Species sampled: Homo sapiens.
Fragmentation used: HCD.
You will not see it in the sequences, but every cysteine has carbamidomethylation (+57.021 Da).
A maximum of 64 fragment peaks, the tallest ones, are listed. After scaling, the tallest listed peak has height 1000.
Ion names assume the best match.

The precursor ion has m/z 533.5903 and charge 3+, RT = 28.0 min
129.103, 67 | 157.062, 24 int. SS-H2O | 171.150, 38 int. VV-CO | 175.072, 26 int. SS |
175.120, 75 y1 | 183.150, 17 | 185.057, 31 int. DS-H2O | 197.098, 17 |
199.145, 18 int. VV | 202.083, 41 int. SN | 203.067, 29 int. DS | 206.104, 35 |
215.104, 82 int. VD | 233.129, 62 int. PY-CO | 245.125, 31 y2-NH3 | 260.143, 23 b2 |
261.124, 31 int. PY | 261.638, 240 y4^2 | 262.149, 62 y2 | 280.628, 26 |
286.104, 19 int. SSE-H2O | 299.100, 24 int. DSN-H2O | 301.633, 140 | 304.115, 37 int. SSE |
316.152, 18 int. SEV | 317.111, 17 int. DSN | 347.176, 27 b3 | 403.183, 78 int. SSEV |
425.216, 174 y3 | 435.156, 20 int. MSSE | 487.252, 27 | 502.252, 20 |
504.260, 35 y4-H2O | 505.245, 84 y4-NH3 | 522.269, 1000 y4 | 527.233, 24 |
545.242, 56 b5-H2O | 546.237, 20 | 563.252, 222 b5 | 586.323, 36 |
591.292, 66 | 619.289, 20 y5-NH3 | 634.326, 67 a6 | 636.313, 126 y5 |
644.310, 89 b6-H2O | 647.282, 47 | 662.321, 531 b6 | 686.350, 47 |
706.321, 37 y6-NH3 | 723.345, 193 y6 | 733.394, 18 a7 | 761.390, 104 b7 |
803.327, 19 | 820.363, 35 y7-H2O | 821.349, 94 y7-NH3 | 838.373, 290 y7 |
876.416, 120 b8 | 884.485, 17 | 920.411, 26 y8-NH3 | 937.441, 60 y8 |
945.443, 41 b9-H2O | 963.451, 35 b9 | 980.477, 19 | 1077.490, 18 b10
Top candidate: KMSSEVVDSNPYSR
Certainty: 0.99
Mods: none; Intensity explained: 88%; Source protein: Ubiquitin-like modifier-activating enzyme 5 (UBA5, Q9GZZ9); Location: 42-55; Organism: Homo sapiens; Precursor neutral mass: 1597.749 Da; Residues whose order the peaks leave open: K1-M2, S4-E5